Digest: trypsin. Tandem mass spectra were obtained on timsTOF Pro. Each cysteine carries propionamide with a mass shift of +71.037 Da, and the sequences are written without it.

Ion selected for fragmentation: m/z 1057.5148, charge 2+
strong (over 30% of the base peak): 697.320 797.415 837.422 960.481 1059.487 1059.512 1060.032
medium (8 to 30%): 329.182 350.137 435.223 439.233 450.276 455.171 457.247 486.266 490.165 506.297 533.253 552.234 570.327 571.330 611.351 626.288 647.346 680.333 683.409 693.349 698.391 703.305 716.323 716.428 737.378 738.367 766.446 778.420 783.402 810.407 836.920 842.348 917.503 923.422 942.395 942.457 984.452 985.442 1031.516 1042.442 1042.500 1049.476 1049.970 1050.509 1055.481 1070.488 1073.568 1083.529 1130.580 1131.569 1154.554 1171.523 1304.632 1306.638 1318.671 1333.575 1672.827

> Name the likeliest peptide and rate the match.
1. FSDIYALCVAYPEPLGER | firm, 99%

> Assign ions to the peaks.
797.415 y7, 960.481 y8, 697.320 b6, 1130.580 y10, 810.407 b7, 457.247 y4-NH3, 350.137 b3, 984.452 b8, 1154.554 b10, 626.288 b5, 571.330 y5, 1304.632 y11, 1031.516 y9, 1083.529 b9, 942.457 y8-H2O